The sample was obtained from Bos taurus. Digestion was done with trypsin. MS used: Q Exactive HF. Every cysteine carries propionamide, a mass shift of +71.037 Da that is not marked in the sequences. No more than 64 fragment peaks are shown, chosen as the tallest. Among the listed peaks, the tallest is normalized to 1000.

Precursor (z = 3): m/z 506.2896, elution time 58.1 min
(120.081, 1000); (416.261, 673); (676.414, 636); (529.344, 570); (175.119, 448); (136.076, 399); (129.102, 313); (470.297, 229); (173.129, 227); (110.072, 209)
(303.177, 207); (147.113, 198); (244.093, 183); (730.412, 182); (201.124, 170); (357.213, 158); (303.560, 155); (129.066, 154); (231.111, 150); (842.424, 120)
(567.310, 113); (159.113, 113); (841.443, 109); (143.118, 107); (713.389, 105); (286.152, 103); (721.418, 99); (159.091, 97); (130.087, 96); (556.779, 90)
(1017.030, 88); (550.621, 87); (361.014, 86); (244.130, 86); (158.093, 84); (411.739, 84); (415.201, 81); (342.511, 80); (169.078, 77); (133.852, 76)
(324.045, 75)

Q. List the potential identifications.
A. KDIINEQFLLQR
Probability correct: 99%

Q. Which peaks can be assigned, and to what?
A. 120.081 = Imm-F | 158.093 = y1-NH3+ | 175.119 = y1+ | 244.093 = internal NE | 244.130 = b2+ | 286.152 = y2-NH3+ | 303.177 = y2+ | 357.213 = b3+ | 416.261 = y3+ | 470.297 = b4+ | 529.344 = y4+ | 567.310 = b5-NH3+ | 676.414 = y5+ | 713.389 = b6+ | 841.443 = b7+